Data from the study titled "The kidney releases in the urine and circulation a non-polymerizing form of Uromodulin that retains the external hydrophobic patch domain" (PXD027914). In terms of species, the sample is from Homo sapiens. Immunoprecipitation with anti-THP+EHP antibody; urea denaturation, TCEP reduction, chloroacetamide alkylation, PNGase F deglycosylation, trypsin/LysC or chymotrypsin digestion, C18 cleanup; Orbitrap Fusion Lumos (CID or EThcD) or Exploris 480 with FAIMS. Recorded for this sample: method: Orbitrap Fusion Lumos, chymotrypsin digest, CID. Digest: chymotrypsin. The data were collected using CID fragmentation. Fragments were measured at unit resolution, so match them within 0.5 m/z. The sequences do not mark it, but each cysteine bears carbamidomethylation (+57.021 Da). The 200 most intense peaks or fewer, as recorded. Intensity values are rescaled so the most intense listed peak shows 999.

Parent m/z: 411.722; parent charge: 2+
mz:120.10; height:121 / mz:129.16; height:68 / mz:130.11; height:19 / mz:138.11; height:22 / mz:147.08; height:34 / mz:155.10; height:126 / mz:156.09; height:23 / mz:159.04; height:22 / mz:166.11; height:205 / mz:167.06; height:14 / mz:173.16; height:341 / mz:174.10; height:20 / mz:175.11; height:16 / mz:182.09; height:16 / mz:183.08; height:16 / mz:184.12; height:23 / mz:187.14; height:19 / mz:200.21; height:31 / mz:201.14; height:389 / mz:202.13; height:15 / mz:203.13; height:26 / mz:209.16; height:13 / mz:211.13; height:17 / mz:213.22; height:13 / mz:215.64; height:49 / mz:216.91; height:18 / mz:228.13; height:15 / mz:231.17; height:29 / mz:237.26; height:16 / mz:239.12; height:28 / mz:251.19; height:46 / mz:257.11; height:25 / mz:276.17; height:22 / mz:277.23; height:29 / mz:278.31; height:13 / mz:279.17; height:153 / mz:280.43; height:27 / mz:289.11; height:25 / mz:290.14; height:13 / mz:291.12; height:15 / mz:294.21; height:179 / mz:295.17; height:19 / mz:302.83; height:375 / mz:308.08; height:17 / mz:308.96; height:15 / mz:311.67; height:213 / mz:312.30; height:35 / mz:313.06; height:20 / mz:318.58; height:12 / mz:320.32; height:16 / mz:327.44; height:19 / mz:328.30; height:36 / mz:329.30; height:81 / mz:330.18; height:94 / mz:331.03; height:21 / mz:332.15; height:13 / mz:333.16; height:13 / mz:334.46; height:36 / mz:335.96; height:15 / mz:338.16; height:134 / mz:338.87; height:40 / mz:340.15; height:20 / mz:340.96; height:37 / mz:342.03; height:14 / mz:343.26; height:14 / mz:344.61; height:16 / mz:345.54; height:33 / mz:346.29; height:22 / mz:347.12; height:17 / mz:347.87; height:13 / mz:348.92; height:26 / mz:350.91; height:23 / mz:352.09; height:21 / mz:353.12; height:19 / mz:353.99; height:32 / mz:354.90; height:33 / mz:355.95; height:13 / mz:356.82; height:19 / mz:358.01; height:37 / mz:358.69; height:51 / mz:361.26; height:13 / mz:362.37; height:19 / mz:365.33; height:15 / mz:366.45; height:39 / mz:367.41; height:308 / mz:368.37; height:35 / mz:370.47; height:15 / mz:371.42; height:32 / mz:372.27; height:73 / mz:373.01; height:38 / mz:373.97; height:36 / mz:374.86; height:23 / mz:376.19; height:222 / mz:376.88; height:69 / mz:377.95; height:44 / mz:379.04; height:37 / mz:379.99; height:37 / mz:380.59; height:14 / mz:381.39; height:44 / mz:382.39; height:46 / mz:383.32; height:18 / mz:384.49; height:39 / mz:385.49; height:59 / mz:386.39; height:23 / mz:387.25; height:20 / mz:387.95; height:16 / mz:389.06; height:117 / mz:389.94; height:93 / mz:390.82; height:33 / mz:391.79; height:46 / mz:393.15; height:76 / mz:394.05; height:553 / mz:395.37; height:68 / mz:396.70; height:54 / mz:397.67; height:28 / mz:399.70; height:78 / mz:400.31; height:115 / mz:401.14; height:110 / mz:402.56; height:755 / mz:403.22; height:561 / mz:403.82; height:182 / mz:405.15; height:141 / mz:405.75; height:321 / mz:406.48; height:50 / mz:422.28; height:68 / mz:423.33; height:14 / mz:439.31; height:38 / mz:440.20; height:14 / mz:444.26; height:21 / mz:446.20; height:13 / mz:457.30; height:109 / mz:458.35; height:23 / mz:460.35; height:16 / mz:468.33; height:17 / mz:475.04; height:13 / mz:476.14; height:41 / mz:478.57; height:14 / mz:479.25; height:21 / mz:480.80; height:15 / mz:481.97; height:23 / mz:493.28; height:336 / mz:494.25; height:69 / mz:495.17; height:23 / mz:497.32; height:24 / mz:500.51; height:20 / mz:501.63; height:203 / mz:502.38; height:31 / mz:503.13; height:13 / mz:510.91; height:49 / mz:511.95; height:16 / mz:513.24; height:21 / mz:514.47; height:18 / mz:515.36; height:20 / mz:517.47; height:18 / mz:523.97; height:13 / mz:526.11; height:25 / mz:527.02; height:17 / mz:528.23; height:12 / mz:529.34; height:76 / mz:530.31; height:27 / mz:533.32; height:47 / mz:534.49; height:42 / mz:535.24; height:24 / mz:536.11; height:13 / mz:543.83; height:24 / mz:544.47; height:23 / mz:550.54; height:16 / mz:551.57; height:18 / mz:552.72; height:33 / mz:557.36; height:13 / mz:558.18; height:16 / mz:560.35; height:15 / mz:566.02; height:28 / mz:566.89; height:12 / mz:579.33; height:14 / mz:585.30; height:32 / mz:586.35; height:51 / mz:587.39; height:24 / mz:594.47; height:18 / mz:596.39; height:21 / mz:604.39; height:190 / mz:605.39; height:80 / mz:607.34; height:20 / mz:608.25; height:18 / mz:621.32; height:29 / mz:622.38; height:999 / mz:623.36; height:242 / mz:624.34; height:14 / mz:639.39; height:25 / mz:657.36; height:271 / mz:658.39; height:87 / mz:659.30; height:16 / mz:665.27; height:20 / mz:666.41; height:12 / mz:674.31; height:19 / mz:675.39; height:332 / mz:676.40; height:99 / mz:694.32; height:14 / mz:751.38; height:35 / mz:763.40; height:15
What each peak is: y(1) +F 166.11, y(2) +K 294.21, y(3) +K 422.28, y(4) +A 493.28, y(5) +E 622.38, y(5)++ 311.67, y(6) +E 751.38, y(6)++ 376.19, b(2) +AE 201.14, b(3) +E 330.18, b(5) +AK 529.34, b(6) +K 657.36, b(6)++ 329.30, y(5)-H2O 604.39, b(6)-H2O 639.39, a(2) 173.16, p-H2O++ 402.56, imm F 120.10, y(3) M+1 423.33, y(4) M+1 494.25, b(5) M+1 530.31, y(5) M+1 623.36, b(6) M+1 658.39
Shortlist:
1. AEEAKKF [99%]
PTMs: none | Formula: C37H59N9O12 | Calculated mass: 821.4283 Da | Neutral mass: 821.429 Da